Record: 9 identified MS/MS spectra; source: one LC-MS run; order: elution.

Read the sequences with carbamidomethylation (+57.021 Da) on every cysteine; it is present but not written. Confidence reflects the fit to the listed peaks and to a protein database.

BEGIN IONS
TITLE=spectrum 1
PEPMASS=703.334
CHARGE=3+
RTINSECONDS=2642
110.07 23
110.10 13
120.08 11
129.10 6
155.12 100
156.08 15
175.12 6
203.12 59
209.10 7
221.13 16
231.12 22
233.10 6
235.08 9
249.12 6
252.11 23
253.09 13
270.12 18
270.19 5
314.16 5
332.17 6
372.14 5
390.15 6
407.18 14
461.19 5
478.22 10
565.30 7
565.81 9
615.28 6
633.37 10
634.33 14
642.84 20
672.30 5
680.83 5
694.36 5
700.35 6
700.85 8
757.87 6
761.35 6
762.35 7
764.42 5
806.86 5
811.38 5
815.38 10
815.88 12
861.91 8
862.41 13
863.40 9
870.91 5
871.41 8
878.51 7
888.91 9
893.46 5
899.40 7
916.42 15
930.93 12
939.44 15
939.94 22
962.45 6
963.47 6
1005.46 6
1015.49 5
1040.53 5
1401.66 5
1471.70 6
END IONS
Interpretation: VMTFDDDIRVPFGHAHNH
Certainty: very high, 99%
Matched intensity: 60%
From protein: Armadillo repeat-containing protein 6 (ARMC6, Q6NXE6)
Protein positions: 248-265
Fragment annotation:
ion	m/z
H immonium	110.07
F immonium	120.08
y1	156.08
a2	203.12
int HA	209.10
int TF-CO	221.13
b2	231.12
int MT	233.10
int TF	249.12
y2-H2O	252.11
y2-NH3	253.09
y2	270.12
int IR	270.19
b3-H2O	314.16
b3	332.17
y3-NH3	390.15
y3	407.18
y4-NH3	461.19
y4	478.22
y5	615.28
y11-NH3^2+	634.33
y11^2+	642.84
y6	672.30
y12^2+	700.35
y12^2+ isotope	700.85
y13^2+	757.87
y14^2+	815.38
b14^2+	815.88
y15^2+	888.91
y8-NH3	899.40
y8	916.42
y16-NH3^2+	930.93
y16^2+	939.44
y16^2+ isotope	939.94
y9	1015.49

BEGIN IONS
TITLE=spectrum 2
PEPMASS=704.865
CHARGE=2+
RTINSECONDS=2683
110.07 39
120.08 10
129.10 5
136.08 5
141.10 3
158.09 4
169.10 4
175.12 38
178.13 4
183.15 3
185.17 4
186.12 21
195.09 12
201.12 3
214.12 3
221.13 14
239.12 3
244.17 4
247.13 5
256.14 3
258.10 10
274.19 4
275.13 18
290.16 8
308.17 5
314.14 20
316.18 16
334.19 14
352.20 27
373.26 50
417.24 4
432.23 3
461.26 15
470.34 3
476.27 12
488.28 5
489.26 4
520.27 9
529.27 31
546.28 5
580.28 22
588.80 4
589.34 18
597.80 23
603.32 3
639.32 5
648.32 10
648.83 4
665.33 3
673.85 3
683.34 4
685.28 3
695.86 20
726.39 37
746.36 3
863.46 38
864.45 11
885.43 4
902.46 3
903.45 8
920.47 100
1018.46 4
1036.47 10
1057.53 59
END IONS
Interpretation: ITHHGHHTDVVR
Certainty: very high, 99%
Matched intensity: 75%
From protein: Armadillo repeat-containing protein 6 (ARMC6, Q6NXE6)
Protein positions: 229-240
Fragment annotation:
ion	m/z
H immonium	110.07
y1-NH3	158.09
y1	175.12
int HG	195.09
int TH	239.12
int HH-CO	247.13
y2	274.19
int HH	275.13
b3-H2O	334.19
b3	352.20
y3	373.26
y7^2+	432.23
a4	461.26
y4	488.28
b4	489.26
y9-H2O^2+	520.27
y9^2+	529.27
b5	546.28
y10-H2O^2+	588.80
y5	589.34
y10^2+	597.80
y11-H2O^2+	639.32
y11^2+	648.32
b6-H2O	665.33
b6	683.34
parent-H2O^2+	695.86
y6	726.39
y7	863.46
y8-H2O	902.46
b8-H2O	903.45
y8	920.47
b9-H2O	1018.46
b9	1036.47
y9	1057.53

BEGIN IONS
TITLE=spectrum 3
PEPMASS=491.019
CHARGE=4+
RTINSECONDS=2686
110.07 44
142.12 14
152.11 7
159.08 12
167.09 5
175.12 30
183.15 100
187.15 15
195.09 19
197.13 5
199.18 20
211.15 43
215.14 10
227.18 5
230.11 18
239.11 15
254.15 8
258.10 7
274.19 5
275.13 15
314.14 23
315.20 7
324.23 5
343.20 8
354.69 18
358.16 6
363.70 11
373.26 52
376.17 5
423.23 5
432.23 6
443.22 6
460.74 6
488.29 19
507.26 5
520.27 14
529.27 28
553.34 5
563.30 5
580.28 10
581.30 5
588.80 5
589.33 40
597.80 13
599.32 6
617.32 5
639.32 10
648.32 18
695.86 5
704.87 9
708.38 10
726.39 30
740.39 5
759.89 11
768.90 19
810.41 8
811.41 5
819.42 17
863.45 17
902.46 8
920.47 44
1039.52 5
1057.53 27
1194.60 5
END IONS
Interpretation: PLLTGAITHHGHHTDVVR
Certainty: very high, 99%
Matched intensity: 89%
From protein: Armadillo repeat-containing protein 6 (ARMC6, Q6NXE6)
Protein positions: 223-240
Fragment annotation:
ion	m/z
H immonium	110.07
int TG	159.08
int HG-CO	167.09
y1	175.12
a2	183.15
int LT-CO	187.15
int HG	195.09
int LT-H2O	197.13
int LL-CO	199.18
b2	211.15
int LT	215.14
int LL	227.18
int TGA	230.11
int TH	239.11
y2	274.19
int HH	275.13
b3	324.23
int LTGA	343.20
y6-H2O^2+	354.69
int THH-H2O	358.16
y6^2+	363.70
y3	373.26
int THH	376.17
y7-H2O^2+	423.23
y7^2+	432.23
y8^2+	460.74
y4	488.29
y9-H2O^2+	520.27
y9^2+	529.27
b6	553.34
b16^3+	563.30
y10-H2O^2+	588.80
y5	589.33
y10^2+	597.80
y11-H2O^2+	639.32
y11^2+	648.32
y12-H2O^2+	695.86
y12^2+	704.87
y6-H2O	708.38
y6	726.39
y13^2+	740.39
y14-H2O^2+	759.89
y14^2+	768.90
y15-H2O^2+	810.41
y15^2+	819.42
y7	863.45
y8-H2O	902.46
y8	920.47
y9-H2O	1039.52
y9	1057.53
y10	1194.60

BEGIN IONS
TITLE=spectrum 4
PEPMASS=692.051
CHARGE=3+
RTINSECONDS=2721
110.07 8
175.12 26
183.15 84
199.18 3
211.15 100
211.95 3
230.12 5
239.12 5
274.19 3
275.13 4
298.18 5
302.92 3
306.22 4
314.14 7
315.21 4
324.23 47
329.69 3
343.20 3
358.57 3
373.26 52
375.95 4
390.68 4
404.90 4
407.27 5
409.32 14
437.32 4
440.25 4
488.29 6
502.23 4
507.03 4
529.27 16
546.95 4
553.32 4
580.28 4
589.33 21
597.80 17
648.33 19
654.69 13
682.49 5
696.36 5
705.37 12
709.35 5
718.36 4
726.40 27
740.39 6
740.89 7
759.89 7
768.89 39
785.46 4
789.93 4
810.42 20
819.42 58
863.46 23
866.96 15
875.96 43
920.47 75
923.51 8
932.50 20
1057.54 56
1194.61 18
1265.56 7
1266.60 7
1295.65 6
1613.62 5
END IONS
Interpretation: LPLLTGAITHHGHHTDVVR
Certainty: very high, 99%
Matched intensity: 86%
From protein: Armadillo repeat-containing protein 6 (ARMC6, Q6NXE6)
Protein positions: 222-240
Fragment annotation:
ion	m/z
H immonium	110.07
y1	175.12
a2	183.15
b2	211.15
int TGA	230.12
int TH	239.12
y2	274.19
int HH	275.13
b3-H2O	306.22
b3	324.23
int LTGA	343.20
y3	373.26
a4	409.32
b4	437.32
y4	488.29
y9^2+	529.27
y5	589.33
y10^2+	597.80
y11^2+	648.33
y12-NH3^2+	696.36
y6-NH3	709.35
y6	726.40
y13^2+	740.39
y14-H2O^2+	759.89
y14^2+	768.89
y15-H2O^2+	810.42
y15^2+	819.42
y7	863.46
y16-H2O^2+	866.96
y16^2+	875.96
y8	920.47
y17-H2O^2+	923.51
y17^2+	932.50
y9	1057.54
y10	1194.61
y11	1295.65

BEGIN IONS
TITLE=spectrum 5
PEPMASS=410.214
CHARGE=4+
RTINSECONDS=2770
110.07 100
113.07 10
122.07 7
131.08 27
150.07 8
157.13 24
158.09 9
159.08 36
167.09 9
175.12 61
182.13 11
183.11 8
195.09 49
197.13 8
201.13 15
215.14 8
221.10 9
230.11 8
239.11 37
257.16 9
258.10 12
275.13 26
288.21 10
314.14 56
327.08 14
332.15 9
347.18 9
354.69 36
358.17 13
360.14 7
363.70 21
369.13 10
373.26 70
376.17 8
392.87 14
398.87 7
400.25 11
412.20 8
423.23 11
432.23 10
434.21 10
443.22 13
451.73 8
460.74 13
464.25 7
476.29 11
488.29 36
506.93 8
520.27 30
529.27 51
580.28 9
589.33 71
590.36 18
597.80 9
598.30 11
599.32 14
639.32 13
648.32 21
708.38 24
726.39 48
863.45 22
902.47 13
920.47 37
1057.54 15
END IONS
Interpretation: TGAITHHGHHTDVVR
Certainty: very high, 99%
Matched intensity: 75%
From protein: Armadillo repeat-containing protein 6 (ARMC6, Q6NXE6)
Protein positions: 226-240
Fragment annotation:
ion	m/z
H immonium	110.07
a2	131.08
y1-NH3	158.09
b2	159.08
int HG-CO	167.09
y1	175.12
int HG	195.09
int IT-H2O	197.13
int IT	215.14
int TH-H2O	221.10
b3	230.11
int TH	239.11
y2-NH3	257.16
int HH	275.13
int HHG	332.15
y6-H2O^2+	354.69
int THH-H2O	358.17
y6^2+	363.70
y3	373.26
int THH	376.17
y10^3+	398.87
y7^2+	432.23
y8-H2O^2+	451.73
y8^2+	460.74
y4	488.29
y9-H2O^2+	520.27
y9^2+	529.27
y5	589.33
y10^2+	597.80
y10^2+ isotope	598.30
y11-H2O^2+	639.32
y11^2+	648.32
y6-H2O	708.38
y6	726.39
y7	863.45
y8-H2O	902.47
y8	920.47
y9	1057.54

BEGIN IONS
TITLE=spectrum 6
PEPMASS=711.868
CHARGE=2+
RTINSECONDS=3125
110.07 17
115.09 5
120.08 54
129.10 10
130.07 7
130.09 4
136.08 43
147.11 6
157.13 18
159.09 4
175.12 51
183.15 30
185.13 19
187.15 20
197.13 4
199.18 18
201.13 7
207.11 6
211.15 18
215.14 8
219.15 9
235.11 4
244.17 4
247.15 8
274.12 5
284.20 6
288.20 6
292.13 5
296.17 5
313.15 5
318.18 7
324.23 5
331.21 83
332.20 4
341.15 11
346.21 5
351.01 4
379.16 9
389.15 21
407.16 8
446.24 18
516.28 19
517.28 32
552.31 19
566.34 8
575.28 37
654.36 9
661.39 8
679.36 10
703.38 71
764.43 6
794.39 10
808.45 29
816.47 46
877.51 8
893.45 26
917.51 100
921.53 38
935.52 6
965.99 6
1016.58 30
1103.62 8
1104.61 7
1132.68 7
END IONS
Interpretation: N[Deamidated]GFSVTLKEDGVR
Certainty: very high, 99%
Matched intensity: 55%
From protein: Solute carrier family 25 member 3 (SLC25A3, Q00325)
Protein positions: 105-117
Fragment annotation:
ion	m/z
F immonium	120.08
y1	175.12
int TL-CO	187.15
int TL-H2O	197.13
int VT	201.13
int FS-CO	207.11
int TL	215.14
int FS	235.11
a3	292.13
y3	331.21
a4	379.16
b4-H2O	389.15
b4	407.16
y4	446.24
y10^2+	552.31
y5	575.28
y12^2+	654.36
y6	703.38
y7	816.47
y8	917.51
y9	1016.58
y10	1103.62

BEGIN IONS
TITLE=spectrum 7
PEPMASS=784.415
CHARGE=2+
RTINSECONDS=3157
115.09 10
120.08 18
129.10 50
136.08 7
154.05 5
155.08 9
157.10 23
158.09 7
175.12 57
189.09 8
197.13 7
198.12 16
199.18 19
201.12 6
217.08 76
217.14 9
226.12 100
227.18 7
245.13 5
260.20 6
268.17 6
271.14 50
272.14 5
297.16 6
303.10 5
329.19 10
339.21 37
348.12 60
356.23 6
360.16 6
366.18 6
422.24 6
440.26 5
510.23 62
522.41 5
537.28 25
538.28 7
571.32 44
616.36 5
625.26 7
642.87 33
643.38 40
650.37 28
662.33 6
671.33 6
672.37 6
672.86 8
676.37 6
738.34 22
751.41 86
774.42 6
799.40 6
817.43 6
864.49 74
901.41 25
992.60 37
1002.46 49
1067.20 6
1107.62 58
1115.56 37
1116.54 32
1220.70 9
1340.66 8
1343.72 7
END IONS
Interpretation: SEMIDKLTLTFNR
Certainty: very high, 99%
Matched intensity: 41%
From protein: ATP synthase F(1) complex subunit gamma, mitochondrial (ATP5F1C, P36542)
Protein positions: 265-277
Fragment annotation:
ion	m/z
F immonium	120.08
y1-NH3	158.09
y1	175.12
a2	189.09
b2	217.08
int MI-CO	217.14
int MI	245.13
y2-NH3	272.14
b3	348.12
int MID	360.16
y4	537.28
y5	650.37
y11^2+	676.37
y6	751.41
b7-H2O	799.40
y7	864.49
y8	992.60
y9	1107.62
y10	1220.70

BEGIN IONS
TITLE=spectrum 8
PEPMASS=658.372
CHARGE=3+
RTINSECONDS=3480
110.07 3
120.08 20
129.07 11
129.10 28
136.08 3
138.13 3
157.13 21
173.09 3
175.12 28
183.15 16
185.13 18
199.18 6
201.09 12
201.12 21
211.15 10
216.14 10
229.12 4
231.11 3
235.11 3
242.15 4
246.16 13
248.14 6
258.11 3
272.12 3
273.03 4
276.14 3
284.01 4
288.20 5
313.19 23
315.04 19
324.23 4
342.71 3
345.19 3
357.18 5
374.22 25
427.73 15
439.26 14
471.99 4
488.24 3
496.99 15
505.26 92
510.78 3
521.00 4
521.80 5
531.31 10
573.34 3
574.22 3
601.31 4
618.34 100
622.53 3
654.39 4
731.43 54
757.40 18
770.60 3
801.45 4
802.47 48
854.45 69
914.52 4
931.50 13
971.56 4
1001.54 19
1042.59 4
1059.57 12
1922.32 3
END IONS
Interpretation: FSKPILDLGAEALIMQAR
Certainty: very high, 99%
Matched intensity: 70%
From protein: Armadillo repeat-containing protein 6 (ARMC6, Q6NXE6)
Protein positions: 448-465
Fragment annotation:
ion	m/z
F immonium	120.08
int GA	129.07
int AL-CO	157.13
int AE-CO	173.09
y1	175.12
int PI-CO	183.15
int AL	185.13
int AE	201.09
int LD-CO	201.12
int PI	211.15
int SK	216.14
int LD	229.12
b2	235.11
int LGA	242.15
y2	246.16
int GAE	258.11
int AEA	272.12
int SKP	313.19
int PIL	324.23
b3-H2O	345.19
y3-NH3	357.18
y3	374.22
int PILD	439.26
y4	505.26
b10^2+	521.80
b5	573.34
y5-NH3	601.31
y5	618.34
y6	731.43
b7	801.45
y7	802.47
b8	914.52
y8	931.50
b9	971.56
b10	1042.59
y10	1059.57

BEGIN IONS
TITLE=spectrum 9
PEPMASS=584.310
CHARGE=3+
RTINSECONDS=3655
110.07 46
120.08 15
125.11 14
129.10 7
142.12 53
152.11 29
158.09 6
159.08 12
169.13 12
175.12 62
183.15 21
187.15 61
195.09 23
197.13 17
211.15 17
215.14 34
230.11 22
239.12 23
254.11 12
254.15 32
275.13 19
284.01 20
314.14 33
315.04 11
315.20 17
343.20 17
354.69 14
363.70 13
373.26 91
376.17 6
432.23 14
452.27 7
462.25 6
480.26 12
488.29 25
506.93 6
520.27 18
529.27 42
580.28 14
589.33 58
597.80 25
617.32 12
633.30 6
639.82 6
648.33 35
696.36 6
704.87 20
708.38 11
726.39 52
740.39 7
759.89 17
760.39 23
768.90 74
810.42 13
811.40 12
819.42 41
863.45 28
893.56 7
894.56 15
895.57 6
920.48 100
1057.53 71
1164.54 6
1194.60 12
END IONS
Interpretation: LTGAITHHGHHTDVVR
Certainty: very high, 99%
Matched intensity: 78%
From protein: Armadillo repeat-containing protein 6 (ARMC6, Q6NXE6)
Protein positions: 225-240
Fragment annotation:
ion	m/z
H immonium	110.07
y1-NH3	158.09
int TG	159.08
y1	175.12
a2	187.15
int HG	195.09
b2-H2O	197.13
b2	215.14
int TGA	230.11
int TH	239.12
b3-H2O	254.15
int HH	275.13
a4	315.20
b4	343.20
y6-H2O^2+	354.69
y6^2+	363.70
y3	373.26
int THH	376.17
y7^2+	432.23
y4	488.29
y9-H2O^2+	520.27
y9^2+	529.27
y5	589.33
y10^2+	597.80
y11-NH3^2+	639.82
y11^2+	648.33
y12-NH3^2+	696.36
y12^2+	704.87
y6-H2O	708.38
y6	726.39
y13^2+	740.39
y14-H2O^2+	759.89
y14-NH3^2+	760.39
y14^2+	768.90
y15-H2O^2+	810.42
y15^2+	819.42
y7	863.45
y8	920.48
y9	1057.53
y10	1194.60

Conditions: In terms of species, the sample is from Homo sapiens. Fragmentation was carried out by HCD.